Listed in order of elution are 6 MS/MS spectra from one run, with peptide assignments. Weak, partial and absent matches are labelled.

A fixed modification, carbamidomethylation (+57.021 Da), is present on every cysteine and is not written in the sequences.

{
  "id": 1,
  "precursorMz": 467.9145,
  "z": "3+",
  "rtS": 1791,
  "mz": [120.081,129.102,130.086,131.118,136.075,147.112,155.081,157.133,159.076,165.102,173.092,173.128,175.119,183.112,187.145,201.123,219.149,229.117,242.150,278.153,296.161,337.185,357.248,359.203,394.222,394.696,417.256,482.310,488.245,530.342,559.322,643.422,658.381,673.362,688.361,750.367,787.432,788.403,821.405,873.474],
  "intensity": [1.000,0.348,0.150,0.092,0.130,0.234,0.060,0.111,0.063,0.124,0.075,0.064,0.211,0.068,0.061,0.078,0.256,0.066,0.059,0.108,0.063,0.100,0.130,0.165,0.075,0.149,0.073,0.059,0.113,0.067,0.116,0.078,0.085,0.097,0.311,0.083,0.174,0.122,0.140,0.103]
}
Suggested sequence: LQASEN[Deamidated]DLLNKR (confidence 85%)
Molecular formula: C58H100N18O22
Error: -3.1 ppm
Bond coverage: 6 of 11
Species: Mus musculus
Assignments: 175.119 -> y1, 242.150 -> b2, 296.161 -> b3-NH3, 417.256 -> y3, 530.342 -> y4, 643.422 -> y5, 873.474 -> y7

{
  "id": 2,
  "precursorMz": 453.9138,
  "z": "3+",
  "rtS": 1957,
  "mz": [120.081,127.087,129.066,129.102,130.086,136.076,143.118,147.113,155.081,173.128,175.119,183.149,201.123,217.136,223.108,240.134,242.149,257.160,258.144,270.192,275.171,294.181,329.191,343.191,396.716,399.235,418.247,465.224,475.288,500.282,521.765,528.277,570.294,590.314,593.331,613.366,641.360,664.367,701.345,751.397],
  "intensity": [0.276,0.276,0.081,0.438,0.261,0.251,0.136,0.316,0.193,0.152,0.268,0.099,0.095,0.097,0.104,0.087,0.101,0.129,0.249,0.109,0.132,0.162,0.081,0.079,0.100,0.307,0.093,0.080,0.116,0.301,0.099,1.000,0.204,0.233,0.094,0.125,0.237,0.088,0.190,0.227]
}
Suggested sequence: RIEELQDSLQK isolated at M+1 (confidence 99%)
Molecular formula: C57H99N17O21
Bond coverage: 8 of 10
Species: Mus musculus
Assignments: 127.087 -> b2-NH3 2+, 129.102 -> y1-H2O, 130.086 -> y1-NH3, 147.113 -> y1, 173.128 -> internal-SL-CO, 201.123 -> internal-SL, 242.149 -> internal-LQ, 257.160 -> y2-H2O, 258.144 -> y2-NH3, 270.192 -> b2, 275.171 -> y2, 399.235 -> b3, 475.288 -> y4, 500.282 -> a4, 528.277 -> b4, 590.314 -> y5, 613.366 -> a5, 641.360 -> b5, 701.345 -> y6-NH3

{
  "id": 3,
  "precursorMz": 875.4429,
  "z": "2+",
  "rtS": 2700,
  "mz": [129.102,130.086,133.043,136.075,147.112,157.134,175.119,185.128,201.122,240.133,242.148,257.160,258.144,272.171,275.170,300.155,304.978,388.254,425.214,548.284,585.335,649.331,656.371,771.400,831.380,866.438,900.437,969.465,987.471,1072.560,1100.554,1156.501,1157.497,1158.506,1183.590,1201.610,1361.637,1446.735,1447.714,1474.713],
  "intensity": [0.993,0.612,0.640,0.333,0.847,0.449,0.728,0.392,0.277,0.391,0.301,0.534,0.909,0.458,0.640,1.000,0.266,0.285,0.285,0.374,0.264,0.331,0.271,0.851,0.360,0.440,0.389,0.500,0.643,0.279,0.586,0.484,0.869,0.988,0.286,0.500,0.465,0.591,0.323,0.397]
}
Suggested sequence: RSEVLADESITCLQK isolated at M+1 (confidence 99%)
Molecular formula: C72H125N21O27S
Bond coverage: 10 of 14
Species: Mus musculus
Assignments: 129.102 -> y1-H2O, 130.086 -> y1-NH3, 133.043 -> imm(C(cam)), 147.112 -> y1, 157.134 -> internal-LA-CO, 185.128 -> internal-LA, 201.122 -> internal-SI, 242.148 -> internal-LQ, 257.160 -> y2-H2O, 258.144 -> y2-NH3, 275.170 -> y2, 300.155 -> internal-LAD, 388.254 -> y3, 548.284 -> y4, 585.335 -> b5, 649.331 -> y5, 656.371 -> b6, 771.400 -> b7, 866.438 -> prec-NH3 2+, 900.437 -> b8, 969.465 -> b9-H2O, 987.471 -> b9, 1072.560 -> a10, 1100.554 -> b10, 1183.590 -> b11-H2O, 1201.610 -> b11, 1361.637 -> b12, 1474.713 -> b13

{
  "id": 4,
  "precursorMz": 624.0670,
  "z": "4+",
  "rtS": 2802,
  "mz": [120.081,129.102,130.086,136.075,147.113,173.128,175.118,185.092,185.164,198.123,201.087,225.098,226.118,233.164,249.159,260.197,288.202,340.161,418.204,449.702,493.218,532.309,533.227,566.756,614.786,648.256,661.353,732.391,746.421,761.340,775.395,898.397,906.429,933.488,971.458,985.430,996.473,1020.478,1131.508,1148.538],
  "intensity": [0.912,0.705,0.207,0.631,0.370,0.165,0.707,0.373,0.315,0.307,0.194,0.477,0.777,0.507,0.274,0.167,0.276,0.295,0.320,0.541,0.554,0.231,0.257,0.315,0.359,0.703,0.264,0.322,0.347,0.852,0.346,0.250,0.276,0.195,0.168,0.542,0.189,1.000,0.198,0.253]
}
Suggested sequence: YKTEKEEDHISISSLAEGNITK isolated at M+1 (confidence 60%)
Assignments: 129.102 -> y1-H2O, 130.086 -> y1-NH3, 136.075 -> imm(Y), 147.113 -> y1, 532.309 -> y5, 661.353 -> y6, 732.391 -> y7

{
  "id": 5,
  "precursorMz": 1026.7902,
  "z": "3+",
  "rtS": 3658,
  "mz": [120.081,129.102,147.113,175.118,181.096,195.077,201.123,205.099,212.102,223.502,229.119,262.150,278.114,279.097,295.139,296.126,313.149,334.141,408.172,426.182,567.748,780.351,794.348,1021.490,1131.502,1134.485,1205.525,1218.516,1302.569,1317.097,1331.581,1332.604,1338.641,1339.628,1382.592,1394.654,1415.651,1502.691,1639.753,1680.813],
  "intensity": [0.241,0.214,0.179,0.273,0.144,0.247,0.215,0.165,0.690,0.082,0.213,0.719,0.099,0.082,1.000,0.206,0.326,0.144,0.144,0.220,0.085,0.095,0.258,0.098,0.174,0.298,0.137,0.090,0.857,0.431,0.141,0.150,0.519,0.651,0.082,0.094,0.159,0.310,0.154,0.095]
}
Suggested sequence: NPTMPDCELLEHHSLPAPQDCLGSDSR isolated at M+2 (confidence 90%)
Molecular formula: C126H198N38O46S3
Bond coverage: 12 of 26
Species: Mus musculus
Assignments: 175.118 -> y1, 195.077 -> b2-NH3, 201.123 -> internal-SL, 212.102 -> b2, 262.150 -> y2, 295.139 -> b3-H2O, 296.126 -> b3-NH3, 313.149 -> b3, 426.182 -> b4-H2O, 567.748 -> y10 2+, 794.348 -> y7, 1134.485 -> y10, 1205.525 -> y11, 1302.569 -> y12, 1317.097 -> y23 2+, 1382.592 -> y24 2+, 1415.651 -> y13, 1502.691 -> y14, 1639.753 -> y15

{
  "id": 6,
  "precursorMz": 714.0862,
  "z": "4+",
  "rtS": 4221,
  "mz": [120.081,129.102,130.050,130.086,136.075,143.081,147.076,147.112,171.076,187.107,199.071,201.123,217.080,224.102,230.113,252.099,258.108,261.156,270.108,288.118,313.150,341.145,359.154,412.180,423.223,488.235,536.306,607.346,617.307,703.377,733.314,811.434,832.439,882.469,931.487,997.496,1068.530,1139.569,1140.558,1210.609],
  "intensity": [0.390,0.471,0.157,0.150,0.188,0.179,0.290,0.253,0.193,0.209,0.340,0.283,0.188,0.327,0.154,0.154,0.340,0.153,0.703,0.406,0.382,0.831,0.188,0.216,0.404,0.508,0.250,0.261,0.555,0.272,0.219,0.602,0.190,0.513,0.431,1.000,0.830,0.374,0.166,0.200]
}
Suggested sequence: VKVDNFLDLEDVDMEEESKPQMNK isolated at M+1 (confidence 90%)
Molecular formula: C121H194N30O45S2
Bond coverage: 7 of 23
Species: Mus musculus
Assignments: 120.081 -> imm(F), 129.102 -> y1-H2O, 130.086 -> y1-NH3, 147.112 -> y1, 261.156 -> y2, 617.307 -> y5, 703.377 -> b6, 733.314 -> y12 2+, 832.439 -> y7, 931.487 -> b8

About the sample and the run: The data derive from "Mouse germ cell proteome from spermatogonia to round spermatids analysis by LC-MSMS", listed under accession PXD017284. The material is from Mus musculus. The digesting enzyme was trypsin. The instrument in this experiment was Q Exactive HF; ions were fragmented by HCD.